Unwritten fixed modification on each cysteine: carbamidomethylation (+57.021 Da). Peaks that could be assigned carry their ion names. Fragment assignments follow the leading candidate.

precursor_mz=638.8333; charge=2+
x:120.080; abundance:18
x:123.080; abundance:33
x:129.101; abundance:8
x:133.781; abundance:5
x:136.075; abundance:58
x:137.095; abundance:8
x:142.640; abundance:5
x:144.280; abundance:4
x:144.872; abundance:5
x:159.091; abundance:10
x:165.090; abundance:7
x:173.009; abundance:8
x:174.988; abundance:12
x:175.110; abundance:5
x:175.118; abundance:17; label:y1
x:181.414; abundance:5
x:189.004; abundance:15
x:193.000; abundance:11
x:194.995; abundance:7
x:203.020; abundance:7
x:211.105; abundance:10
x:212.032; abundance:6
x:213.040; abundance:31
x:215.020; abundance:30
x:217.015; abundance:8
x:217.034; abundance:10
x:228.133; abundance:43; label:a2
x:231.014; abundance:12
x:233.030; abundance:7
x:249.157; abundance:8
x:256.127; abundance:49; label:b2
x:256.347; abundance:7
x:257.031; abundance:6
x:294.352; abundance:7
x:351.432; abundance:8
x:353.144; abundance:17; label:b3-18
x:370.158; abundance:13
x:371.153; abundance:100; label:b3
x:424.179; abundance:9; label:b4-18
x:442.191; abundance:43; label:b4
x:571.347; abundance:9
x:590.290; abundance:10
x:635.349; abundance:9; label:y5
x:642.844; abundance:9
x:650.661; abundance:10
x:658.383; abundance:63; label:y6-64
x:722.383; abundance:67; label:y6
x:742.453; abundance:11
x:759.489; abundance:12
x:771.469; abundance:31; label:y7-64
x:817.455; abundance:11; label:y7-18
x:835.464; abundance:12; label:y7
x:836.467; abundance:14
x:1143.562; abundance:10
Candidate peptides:
1) (+27.99)-NLDALSSIIM(+15.99)R [moderate]
Observed mass: 1275.652 Da

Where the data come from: Species: Saccharomyces cerevisiae. Conditions of this sample: strain: BY4742 derivative; material: purified oligosaccharyltransferase complex; genotype: OST3 complex only (ost6 deletion, OST3 overexpression, OST4-1D4 tag); extract: tryptic peptides, EndoH deglycosylated. Enzymatic digestion was performed using trypsin. The instrument in this experiment was Q Exactive; ions were fragmented by HCD.